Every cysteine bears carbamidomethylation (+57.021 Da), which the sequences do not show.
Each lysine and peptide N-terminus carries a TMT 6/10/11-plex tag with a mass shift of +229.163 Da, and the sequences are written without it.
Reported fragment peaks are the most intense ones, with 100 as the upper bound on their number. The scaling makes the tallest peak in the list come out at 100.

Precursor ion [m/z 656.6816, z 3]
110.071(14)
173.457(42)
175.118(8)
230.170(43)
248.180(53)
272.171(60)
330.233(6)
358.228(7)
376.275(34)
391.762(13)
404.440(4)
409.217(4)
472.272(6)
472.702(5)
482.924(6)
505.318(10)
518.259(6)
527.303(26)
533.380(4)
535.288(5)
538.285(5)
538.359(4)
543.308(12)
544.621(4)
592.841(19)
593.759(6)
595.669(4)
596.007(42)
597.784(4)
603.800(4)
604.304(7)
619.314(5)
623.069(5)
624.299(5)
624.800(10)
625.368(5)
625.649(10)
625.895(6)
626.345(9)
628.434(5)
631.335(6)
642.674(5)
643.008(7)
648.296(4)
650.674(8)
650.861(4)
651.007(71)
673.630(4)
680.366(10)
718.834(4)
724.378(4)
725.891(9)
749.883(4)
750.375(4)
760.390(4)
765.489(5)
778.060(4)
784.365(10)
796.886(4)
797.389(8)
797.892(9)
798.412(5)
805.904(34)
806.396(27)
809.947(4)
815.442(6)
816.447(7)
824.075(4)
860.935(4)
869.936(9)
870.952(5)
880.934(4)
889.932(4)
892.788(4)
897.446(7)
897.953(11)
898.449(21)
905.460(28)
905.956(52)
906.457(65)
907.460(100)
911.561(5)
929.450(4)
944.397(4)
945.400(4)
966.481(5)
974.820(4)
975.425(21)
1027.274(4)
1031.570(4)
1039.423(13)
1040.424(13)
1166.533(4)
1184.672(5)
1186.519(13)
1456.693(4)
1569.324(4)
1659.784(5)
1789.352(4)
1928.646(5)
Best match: QCHECIEHIRK
Confidence: confident
Next best: none
Mods: only the fixed ones
Molecular formula: C77[13C]8H140N24[15N]2O23S2
Precursor mass error: -0.3 ppm
Matched intensity: 28%
Protein: Probable serine carboxypeptidase CPVL (CPVL, Q9H3G5)
Location: 270-280
Protein's organism: Homo sapiens
Neutral mass: 1967.023 Da
Peak annotations: 110.071 imm(H), 230.170 whole tag, 330.233 a1, 358.228 b1, 376.275 y1, 391.762 y4(2+), 472.702 b5(2+), 518.259 b2, 592.841 y7(2+), 593.759 b7(2+), 628.434 y3-17, 650.674 precursor-18(3+), 651.007 precursor-17(3+), 718.834 b9(2+), 725.891 y9(2+), 765.489 y4-17, 784.365 b4, 796.886 b10(2+), 797.389 y10-17(2+), 797.892 y10-17(2+) iso1, 805.904 y10(2+), 911.561 y5, 944.397 b5, 945.400 b5 iso1, 1184.672 y7, 1186.519 b7

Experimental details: Species sampled: Homo sapiens. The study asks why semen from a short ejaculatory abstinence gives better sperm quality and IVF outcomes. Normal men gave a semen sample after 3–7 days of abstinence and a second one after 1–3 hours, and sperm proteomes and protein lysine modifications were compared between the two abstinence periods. Sperm proteins digested with trypsin; label-free LC-MS/MS proteomics and analysis of lysine modifications (trimethyl, butyryl, propionyl, malonyl). Sample details: material: sperm from semen; clinical group: normal. Protease used: trypsin. Tandem mass spectra were obtained on Orbitrap Fusion by means of HCD fragmentation.